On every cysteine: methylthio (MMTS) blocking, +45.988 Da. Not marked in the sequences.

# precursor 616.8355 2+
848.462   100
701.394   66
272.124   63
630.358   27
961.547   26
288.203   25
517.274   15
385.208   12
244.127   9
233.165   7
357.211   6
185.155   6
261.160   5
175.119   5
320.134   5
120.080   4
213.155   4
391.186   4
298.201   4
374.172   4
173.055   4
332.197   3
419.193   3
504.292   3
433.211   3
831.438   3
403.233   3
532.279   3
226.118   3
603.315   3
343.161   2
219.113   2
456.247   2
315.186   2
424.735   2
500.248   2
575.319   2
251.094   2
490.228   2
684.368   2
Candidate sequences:
1) GDVLFAINDLR (99%)
Theoretical neutral mass: 1231.6561 Da | Precursor mass error: +0.3 ppm | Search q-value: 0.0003 | Source protein: SCP domain-containing protein (HPBE_LOCUS7372, A0A3P7XCT8) | Location: 41-51
Annotated peaks:
175.119  y1
288.203  y2
403.233  y3
517.274  y4
630.358  y5
701.394  y6
848.462  y7
424.735  y7++
961.547  y8
173.055  b2
272.124  b3
385.208  b4
532.279  b5
603.315  b6
500.248  y4-NH3
684.368  y6-NH3
831.438  y7-NH3
244.127  a3
357.211  a4
575.319  a6
219.113  internal FA
233.165  internal LF-CO
261.160  internal LF
332.197  internal LFA
343.161  internal IND
456.247  internal INDL
120.080  F immonium

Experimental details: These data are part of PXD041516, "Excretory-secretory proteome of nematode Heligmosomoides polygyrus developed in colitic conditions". The sample under study is from Heligmosomoides polygyrus bakeri. Conditions of this sample: material: excretory-secretory products; time: L4 stage (6 days post infection). The peptides result from digestion with trypsin. Instrument = LTQ Orbitrap Elite.